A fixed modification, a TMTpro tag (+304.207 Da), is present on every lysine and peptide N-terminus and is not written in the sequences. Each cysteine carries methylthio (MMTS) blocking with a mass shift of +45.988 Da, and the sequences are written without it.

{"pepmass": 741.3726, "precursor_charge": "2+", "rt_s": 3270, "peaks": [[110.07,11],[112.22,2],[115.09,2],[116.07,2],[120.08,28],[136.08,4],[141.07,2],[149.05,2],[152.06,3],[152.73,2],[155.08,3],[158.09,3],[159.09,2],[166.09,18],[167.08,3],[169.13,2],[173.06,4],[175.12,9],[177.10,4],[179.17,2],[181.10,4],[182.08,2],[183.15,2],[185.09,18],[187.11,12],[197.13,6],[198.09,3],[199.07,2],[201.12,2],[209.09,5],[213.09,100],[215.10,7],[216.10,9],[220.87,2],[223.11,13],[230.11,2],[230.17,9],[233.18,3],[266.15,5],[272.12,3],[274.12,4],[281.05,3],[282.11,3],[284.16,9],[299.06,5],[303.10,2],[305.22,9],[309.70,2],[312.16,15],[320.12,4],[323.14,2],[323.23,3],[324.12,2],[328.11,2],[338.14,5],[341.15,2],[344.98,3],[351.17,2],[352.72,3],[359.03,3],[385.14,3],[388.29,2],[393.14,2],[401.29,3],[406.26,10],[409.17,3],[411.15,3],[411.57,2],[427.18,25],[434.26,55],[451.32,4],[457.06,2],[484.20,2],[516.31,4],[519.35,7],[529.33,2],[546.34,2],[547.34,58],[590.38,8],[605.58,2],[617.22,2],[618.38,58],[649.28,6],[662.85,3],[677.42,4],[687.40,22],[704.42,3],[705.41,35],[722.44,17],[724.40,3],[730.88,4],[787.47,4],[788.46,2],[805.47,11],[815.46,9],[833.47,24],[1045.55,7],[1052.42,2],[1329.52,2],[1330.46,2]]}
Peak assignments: 166.09 is y1 +F; 223.11 is y2 +G; 338.14 is y3 +D; 649.28 is y6 +PDV; 434.26 is b1 +E; 547.34 is b2 +L; 618.38 is b3 +A; 705.41 is b4 +S; 833.47 is b5 +Q; 1045.55 is b7 +PD; 320.12 is y3-H2O; 529.33 is b2-H2O; 687.40 is b4-H2O; 815.46 is b5-H2O; 406.26 is a1; 519.35 is a2; 590.38 is a3; 677.42 is a4; 805.47 is a5; 173.06 is internal-DG; 185.09 is internal-PD-CO; 187.11 is internal-DV-CO; 198.09 is internal-SQ-H2O; 213.09 is internal-PD; 215.10 is internal-DV; 216.10 is internal-SQ; 272.12 is internal-VDG; 312.16 is internal-PDV; 341.15 is internal-QPD; 427.18 is internal-PDVD; 484.20 is internal-PDVDG; 120.08 is imm. F; 305.22 is cleaved tag
Sequences that fit: {"ELASQPDVDGF": 0.99}
Modifications: only the fixed ones | Molecular formula: C59[13C]7H101N13[15N]2O23 | Bonds covered: 9 of 10 | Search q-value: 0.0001 | Organism: Homo sapiens | Order not shown by the fragments: P6-D7

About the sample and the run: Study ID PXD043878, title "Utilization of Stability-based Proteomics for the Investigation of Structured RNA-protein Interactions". The sample was obtained from Homo sapiens. enzyme=trypsin. The instrument in this experiment was Orbitrap Exploris 480; ions were fragmented by HCD.